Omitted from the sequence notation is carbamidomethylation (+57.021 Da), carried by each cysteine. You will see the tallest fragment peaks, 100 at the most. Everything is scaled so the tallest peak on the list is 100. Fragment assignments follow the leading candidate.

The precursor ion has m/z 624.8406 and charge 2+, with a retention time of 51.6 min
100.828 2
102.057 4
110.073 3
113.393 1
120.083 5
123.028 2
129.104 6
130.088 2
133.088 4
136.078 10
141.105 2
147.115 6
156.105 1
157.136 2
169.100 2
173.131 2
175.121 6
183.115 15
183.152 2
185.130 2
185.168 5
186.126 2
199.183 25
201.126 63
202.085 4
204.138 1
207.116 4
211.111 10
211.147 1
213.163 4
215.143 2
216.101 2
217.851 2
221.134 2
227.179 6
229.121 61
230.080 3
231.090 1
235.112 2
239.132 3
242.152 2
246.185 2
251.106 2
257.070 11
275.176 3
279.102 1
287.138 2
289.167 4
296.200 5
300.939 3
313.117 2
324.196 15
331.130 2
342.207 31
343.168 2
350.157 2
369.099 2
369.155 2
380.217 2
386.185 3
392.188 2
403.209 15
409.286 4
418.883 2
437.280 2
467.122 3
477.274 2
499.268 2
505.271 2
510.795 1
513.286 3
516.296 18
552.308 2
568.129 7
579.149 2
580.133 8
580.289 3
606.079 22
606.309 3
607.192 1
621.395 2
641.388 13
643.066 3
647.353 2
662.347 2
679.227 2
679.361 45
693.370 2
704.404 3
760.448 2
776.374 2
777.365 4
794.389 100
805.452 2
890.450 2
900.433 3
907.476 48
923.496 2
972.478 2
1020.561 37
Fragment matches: 102.057 = a1+ | 136.078 = imm(Y) | 175.121 = y1+ | 185.168 = internal VL-CO | 199.183 = internal LI-CO | 201.126 = a2+ | 211.111 = b2-H2O+ | 213.163 = internal VL | 227.179 = internal LI | 229.121 = b2+ | 251.106 = internal DY-CO | 279.102 = internal DY | 289.167 = y2+ | 324.196 = b3-H2O+ | 342.207 = b3+ | 386.185 = y3-NH3+ | 392.188 = internal IDY | 403.209 = y3+ | 437.280 = b4-H2O+ | 499.268 = y4-NH3+ | 505.271 = internal LIDY | 516.296 = y4+ | 552.308 = b5-H2O+ | 679.361 = y5+ | 776.374 = y6-H2O+ | 777.365 = y6-NH3+ | 794.389 = y6+ | 890.450 = y7-NH3+ | 907.476 = y7+ | 1020.561 = y8+
Top candidate: EVLIDYLNNR (99%)
Mods: none
Monoisotopic mass: 1247.6510 Da
Intensity explained: 70%
Bond coverage: 8 of 9
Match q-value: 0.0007
From protein: Thioredoxin (RAK27_07600, A0AAW9JSD0)
Position in protein: 94-103
Species: Carnobacterium maltaromaticum
Measured neutral mass: 1247.667 Da

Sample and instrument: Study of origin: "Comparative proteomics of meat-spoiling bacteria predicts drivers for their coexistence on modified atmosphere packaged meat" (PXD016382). Recorded for this sample: material: bacterial cells; medium: meat simulation medium; time: exponential growth phase. Digestion was done with trypsin. Fragment spectra were generated by HCD and measured on Q Exactive HF-X.